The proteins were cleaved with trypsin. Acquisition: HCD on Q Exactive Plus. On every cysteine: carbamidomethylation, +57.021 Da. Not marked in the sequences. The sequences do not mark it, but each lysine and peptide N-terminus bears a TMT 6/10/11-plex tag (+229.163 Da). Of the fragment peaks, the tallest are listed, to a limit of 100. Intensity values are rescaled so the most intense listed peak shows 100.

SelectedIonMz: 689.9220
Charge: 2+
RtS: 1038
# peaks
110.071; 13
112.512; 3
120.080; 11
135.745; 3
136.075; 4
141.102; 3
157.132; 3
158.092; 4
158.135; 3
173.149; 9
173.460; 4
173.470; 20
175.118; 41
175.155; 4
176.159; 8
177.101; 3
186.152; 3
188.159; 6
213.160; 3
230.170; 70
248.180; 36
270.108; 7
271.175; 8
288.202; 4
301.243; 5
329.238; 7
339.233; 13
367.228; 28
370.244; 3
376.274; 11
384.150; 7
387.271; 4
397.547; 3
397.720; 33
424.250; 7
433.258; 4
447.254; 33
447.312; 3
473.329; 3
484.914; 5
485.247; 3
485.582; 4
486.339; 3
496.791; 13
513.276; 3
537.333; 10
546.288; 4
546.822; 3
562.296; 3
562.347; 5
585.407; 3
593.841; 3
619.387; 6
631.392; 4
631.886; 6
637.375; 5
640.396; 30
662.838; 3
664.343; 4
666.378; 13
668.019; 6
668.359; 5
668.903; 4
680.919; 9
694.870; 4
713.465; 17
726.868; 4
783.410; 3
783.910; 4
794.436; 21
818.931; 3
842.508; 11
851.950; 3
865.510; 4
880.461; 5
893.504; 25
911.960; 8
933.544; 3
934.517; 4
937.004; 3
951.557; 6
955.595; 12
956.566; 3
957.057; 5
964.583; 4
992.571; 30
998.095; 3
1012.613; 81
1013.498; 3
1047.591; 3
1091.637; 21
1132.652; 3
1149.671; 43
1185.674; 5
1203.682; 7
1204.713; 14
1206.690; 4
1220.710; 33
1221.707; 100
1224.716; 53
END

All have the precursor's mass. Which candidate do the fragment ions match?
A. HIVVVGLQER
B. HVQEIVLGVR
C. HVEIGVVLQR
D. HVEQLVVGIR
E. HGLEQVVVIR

Candidate E: HGLEQVVVIR. In terms of matched b and y ions, the counts are 4 for A, 4 for B, 4 for C, 6 for D and 21 for E.

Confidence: 99%
Peak annotations: {"y9": 1012.613, "intact tag": 230.170, "y1": 175.118, "b5(2+)": 397.720, "b6(2+)": 447.254, "b7": 992.571, "b1": 367.228, "b6": 893.504, "b8": 1091.637, "b5": 794.436, "y6": 713.465, "b9": 1204.713, "b4": 666.378, "b7(2+)": 496.791, "imm H": 110.071, "a1": 339.233, "y8": 955.595, "y7": 842.508, "b3": 537.333, "p-18(2+)": 680.919, "y2-17": 271.175, "b2": 424.250, "y3": 387.271, "a6": 865.510, "y1-17": 158.092, "y2": 288.202, "y3-17": 370.244, "int(VI)": 213.160, "y4": 486.339, "y5": 585.407}